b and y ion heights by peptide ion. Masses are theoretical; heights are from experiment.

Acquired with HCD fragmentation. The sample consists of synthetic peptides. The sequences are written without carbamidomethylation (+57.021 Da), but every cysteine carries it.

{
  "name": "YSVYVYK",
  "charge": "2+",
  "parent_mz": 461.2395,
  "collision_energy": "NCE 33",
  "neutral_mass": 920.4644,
  "moz": [147.1128,251.1026,310.1761,350.1711,409.2445,513.2344,572.3079,612.3028,671.3763,758.4083],
  "RelativeIntensity": [37,22,100,60,35,2,45,2,31,65],
  "annotation": ["y1","b2","y2","b3","y3","b4","y4","b5","y5","y6"]
}

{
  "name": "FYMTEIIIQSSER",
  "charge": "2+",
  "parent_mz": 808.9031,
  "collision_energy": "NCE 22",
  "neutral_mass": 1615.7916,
  "moz": [175.1190,304.1616,311.1390,391.1936,442.1795,478.2256,543.2272,588.3170,606.2842,653.8372,672.2698,719.3682,735.3689,785.3538,832.4523,898.4379,945.5364,1011.5220,1074.5790,1139.5806,1175.6266,1226.6125,1306.6671],
  "RelativeIntensity": [6,8,70,17,19,45,15,6,61,15,30,88,7,41,100,31,72,14,39,6,55,4,41],
  "annotation": ["y1","y2","b2","y3","b3","y4","b4","y10^2","y5","y11^2","b5","y6","y12^2","b6","y7","b7","y8","b8","y9","b9","y10","b10","y11"]
}

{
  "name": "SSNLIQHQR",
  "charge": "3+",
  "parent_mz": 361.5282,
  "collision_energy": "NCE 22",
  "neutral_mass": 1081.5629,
  "moz": [175.0713,175.1190,220.6219,284.6512,289.1143,303.1775,341.1932,397.7352,402.1983,440.2365,454.7567,498.2727,568.2950,681.3791],
  "RelativeIntensity": [35,23,4,10,4,12,40,48,3,32,100,73,52,39],
  "annotation": ["b2","y1","y3^2","y4^2","b3","y2","y5^2","y6^2","b4","y3","y7^2","y8^2","y4","y5"]
}

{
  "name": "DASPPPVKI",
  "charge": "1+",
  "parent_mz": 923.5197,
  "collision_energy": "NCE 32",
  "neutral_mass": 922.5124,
  "moz": [260.1969,274.1034,371.1561,456.3181,468.2089,553.3708,565.2617,650.4236,664.3301,737.4556,808.4927],
  "RelativeIntensity": [6,4,5,7,7,43,2,100,3,8,5],
  "annotation": ["y2","b3","b4","y4","b5","y5","b6","y6","b7","y7","y8"]
}